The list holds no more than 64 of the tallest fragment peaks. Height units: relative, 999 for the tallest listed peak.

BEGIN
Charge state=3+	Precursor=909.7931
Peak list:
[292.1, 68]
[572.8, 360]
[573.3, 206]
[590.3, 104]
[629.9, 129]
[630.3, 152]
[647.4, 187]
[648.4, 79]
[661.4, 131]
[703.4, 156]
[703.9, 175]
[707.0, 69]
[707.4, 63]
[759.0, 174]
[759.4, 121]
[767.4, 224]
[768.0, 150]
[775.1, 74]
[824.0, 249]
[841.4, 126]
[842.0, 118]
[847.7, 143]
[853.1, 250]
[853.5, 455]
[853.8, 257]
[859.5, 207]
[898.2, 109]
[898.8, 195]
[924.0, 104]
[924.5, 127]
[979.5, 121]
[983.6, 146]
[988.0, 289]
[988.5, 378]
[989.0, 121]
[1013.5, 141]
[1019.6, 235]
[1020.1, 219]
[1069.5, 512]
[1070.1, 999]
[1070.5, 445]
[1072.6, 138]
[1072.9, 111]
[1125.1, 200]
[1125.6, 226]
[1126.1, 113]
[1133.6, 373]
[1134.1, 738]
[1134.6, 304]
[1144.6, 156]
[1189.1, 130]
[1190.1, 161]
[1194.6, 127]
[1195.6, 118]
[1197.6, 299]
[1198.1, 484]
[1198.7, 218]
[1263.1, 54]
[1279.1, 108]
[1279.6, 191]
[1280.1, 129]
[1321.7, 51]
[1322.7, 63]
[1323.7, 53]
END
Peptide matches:
1. GLYQQYQEAIQFNPGDLTLSEGKK	99%
Elemental formula: C122H187N31O40; Monoisotopic mass: 2726.3552 Da; Matched intensity: 33%; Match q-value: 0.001; Residues the ladder does not order: G1-L2, P14-L17, L19-K24
Ion assignments: 572.8 y11²⁺; 590.3 b5; 629.9 y12²⁺; 661.4 y6; 703.4 y13²⁺; 767.4 y14²⁺; 824.0 y15²⁺; 853.5 y22³⁺; 859.5 y16²⁺; 924.0 y17²⁺; 983.6 b17²⁺; 988.0 y18²⁺; 1069.5 y19²⁺; 1133.6 y20²⁺; 1144.6 y11; 1194.6 b10; 1195.6 b10 iso1; 1197.6 y21²⁺; 1279.1 y22²⁺; 1322.7 b11; 1323.7 b11 iso1

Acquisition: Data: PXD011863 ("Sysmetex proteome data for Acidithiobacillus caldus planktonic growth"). Species sampled: Acidithiobacillus caldus. Experimental condition: material: planktonic cells. The protease used was trypsin. Measurements were performed with LTQ Orbitrap Elite as the instrument. MS2 resolution: low (0.5 m/z tolerance).